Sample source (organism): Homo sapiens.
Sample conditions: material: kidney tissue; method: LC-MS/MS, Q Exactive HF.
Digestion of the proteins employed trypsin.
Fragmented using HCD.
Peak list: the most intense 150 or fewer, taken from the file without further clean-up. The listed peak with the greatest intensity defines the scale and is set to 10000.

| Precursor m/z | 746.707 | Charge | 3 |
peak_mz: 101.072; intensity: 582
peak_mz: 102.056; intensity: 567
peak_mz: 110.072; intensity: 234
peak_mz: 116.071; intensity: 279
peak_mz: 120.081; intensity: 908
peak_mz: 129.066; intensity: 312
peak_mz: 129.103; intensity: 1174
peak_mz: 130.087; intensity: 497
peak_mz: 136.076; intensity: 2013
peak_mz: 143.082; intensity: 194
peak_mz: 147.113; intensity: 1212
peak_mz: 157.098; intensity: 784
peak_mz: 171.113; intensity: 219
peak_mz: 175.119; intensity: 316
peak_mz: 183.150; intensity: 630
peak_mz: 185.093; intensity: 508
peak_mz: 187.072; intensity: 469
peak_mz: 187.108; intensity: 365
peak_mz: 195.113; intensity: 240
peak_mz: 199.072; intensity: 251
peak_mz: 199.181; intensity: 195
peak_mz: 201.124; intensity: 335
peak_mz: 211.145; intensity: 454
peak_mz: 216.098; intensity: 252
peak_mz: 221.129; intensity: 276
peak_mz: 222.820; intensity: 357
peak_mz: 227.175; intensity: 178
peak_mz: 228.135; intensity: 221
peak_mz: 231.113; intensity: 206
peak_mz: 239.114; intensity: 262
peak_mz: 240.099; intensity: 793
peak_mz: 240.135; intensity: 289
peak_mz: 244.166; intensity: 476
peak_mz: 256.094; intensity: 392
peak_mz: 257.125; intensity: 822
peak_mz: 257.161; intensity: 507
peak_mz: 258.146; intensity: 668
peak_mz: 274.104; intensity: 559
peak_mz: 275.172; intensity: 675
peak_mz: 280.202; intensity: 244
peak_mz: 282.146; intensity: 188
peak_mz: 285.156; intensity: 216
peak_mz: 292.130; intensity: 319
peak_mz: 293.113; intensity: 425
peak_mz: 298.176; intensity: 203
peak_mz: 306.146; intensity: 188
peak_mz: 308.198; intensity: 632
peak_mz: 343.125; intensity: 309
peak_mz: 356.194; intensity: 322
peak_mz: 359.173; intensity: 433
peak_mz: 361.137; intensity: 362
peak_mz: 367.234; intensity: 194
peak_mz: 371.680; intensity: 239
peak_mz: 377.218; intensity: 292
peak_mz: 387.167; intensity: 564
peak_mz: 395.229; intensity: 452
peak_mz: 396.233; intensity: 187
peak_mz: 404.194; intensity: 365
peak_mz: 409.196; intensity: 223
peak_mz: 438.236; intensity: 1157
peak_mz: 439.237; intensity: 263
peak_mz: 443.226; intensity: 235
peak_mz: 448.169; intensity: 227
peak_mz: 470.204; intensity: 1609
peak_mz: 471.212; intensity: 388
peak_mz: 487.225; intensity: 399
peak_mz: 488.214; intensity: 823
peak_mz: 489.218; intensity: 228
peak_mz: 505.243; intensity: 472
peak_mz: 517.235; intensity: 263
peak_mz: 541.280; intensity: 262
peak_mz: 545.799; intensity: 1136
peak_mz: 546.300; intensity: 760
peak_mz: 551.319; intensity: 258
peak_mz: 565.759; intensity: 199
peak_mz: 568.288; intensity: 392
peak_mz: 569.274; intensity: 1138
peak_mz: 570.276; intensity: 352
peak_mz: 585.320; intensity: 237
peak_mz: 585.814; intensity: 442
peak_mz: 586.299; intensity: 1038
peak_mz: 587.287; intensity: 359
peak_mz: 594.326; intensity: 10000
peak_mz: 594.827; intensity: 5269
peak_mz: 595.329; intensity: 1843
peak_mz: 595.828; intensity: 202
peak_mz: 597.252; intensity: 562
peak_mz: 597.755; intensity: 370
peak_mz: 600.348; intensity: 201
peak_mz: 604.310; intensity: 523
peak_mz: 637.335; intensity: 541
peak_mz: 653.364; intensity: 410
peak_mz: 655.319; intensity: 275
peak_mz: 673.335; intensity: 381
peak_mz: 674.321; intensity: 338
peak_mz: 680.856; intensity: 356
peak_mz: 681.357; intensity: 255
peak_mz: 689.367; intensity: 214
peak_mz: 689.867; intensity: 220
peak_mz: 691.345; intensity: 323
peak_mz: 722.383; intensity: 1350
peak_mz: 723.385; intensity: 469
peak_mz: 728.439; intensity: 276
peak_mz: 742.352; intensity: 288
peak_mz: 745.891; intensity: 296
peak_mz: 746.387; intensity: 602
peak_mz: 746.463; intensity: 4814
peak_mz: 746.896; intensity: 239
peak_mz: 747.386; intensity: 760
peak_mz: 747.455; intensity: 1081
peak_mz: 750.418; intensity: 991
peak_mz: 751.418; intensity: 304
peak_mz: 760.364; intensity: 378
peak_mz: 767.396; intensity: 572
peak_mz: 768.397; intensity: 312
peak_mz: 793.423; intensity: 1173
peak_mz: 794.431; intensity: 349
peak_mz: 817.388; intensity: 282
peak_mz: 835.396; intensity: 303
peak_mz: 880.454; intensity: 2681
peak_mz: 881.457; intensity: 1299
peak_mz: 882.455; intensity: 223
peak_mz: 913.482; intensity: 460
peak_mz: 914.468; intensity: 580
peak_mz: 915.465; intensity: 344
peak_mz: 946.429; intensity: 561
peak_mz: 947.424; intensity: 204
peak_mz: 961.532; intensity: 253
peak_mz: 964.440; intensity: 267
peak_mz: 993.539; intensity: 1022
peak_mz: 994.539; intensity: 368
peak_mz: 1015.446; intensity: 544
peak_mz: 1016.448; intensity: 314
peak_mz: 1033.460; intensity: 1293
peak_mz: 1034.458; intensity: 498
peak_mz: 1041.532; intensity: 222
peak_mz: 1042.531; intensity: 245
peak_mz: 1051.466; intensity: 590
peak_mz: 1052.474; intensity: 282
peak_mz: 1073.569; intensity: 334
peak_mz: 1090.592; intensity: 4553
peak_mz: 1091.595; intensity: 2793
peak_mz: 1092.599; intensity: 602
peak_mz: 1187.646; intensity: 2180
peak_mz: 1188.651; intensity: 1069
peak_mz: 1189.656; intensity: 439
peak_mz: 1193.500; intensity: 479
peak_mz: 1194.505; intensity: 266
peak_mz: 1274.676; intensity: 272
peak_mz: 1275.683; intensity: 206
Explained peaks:
m/z 101.072: a1
m/z 102.056: imm. E
m/z 120.081: imm. F
m/z 129.066: int. AG
m/z 129.103: y1-H2O
m/z 130.087: y1-NH3
m/z 136.076: imm. Y
m/z 147.113: y1
m/z 157.098: int. SP-CO
m/z 183.150: int. PL-CO
m/z 185.093: int. SP
m/z 187.072: int. GE
m/z 187.108: int. VS
m/z 195.113: int. PP
m/z 201.124: int. TV
m/z 211.145: int. PL
m/z 216.098: int. SAG
m/z 228.135: int. NI
m/z 239.114: b2-H2O
m/z 240.099: b2-NH3
m/z 256.094: int. SGE-H2O
m/z 257.125: b2
m/z 257.161: y2-H2O
m/z 258.146: y2-NH3
m/z 274.104: int. SGE
m/z 275.172: y2
m/z 282.146: int. SPP
m/z 285.156: int. GNI
m/z 292.130: int. YQ
m/z 298.176: int. PLS
m/z 308.198: int. PPL
m/z 356.194: int. AGNI
m/z 361.137: int. SSGE
m/z 387.167: b3-NH3
m/z 395.229: int. SPPL
m/z 396.233: int. SPPL M+1
m/z 404.194: b3
m/z 438.236: y3
m/z 439.237: y3 M+1
m/z 488.214: b4-NH3
m/z 489.218: b4-NH3 M+1
m/z 505.243: b4
m/z 545.799: y10²⁺
m/z 546.300: y10²⁺ M+1
m/z 551.319: y4
m/z 585.320: y11-H2O²⁺
m/z 585.814: y11-NH3²⁺
m/z 586.299: b5-H2O
m/z 587.287: b5-NH3
m/z 594.326: y11²⁺
m/z 594.827: y11²⁺ M+1
m/z 595.329: y11²⁺ M+2
m/z 595.828: y11²⁺ M+3
m/z 604.310: b5
m/z 673.335: b6-H2O
m/z 674.321: b6-NH3
m/z 691.345: b6
m/z 722.383: y6
m/z 723.385: y6 M+1
m/z 760.364: b7-H2O
m/z 793.423: y7
m/z 794.431: y7 M+1
m/z 817.388: b8-H2O
m/z 835.396: b8
m/z 880.454: y8
m/z 881.457: y8 M+1
m/z 882.455: y8 M+2
m/z 946.429: b9-H2O
m/z 947.424: b9-H2O M+1
m/z 964.440: b9
m/z 993.539: y9
m/z 994.539: y9 M+1
m/z 1033.460: b10-H2O
m/z 1034.458: b10-H2O M+1
m/z 1051.466: b10
m/z 1052.474: b10 M+1
m/z 1073.569: y10-NH3
m/z 1090.592: y10
m/z 1091.595: y10 M+1
m/z 1092.599: y10 M+2
m/z 1187.646: y11
m/z 1188.651: y11 M+1
m/z 1189.656: y11 M+2
m/z 1274.676: y12
m/z 1275.683: y12 M+1
Plausible peptides:
* QQFTVSSGESPPLSAGNIYQK 99%
Mods: none | Formula: C98H152N26O34 | Monoisotopic mass: 2237.0964 Da | Intensity explained: 71% | Protein: WD repeat-containing protein 81 (WDR81, Q562E7) | Protein's organism: Homo sapiens | Measured neutral mass: 2237.099 Da | Order not shown by the fragments: S7-G8, G16-N17